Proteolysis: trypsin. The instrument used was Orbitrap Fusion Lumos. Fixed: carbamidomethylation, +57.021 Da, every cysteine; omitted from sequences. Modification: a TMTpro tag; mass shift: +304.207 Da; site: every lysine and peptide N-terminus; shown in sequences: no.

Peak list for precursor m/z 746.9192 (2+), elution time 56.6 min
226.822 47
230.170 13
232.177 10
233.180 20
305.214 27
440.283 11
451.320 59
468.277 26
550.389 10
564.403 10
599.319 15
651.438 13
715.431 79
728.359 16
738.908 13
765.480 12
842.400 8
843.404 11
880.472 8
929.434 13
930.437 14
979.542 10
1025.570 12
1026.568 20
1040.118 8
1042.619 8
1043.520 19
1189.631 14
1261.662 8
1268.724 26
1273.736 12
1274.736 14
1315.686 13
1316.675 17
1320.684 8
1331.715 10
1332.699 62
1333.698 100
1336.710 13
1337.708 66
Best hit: YMENSLK, probability 0.99
Mods: only the fixed ones
Elemental formula: C54[13C]14H111N11[15N]4O19S
Monoisotopic mass: 1491.8252 Da
Precursor mass error: -0.9 ppm
Matched intensity: 27%
Neutral mass: 1491.824 Da
Matched peaks: cleaved tag at 305.214, a1+ at 440.283, y1+ at 451.320, b1+ at 468.277, y2+ at 564.403, b2+ at 599.319, y3+ at 651.438, b3+ at 728.359, y4+ at 765.480, b4+ at 842.400, b5+ at 929.434, b5+ iso1 at 930.437, y6+ at 1025.570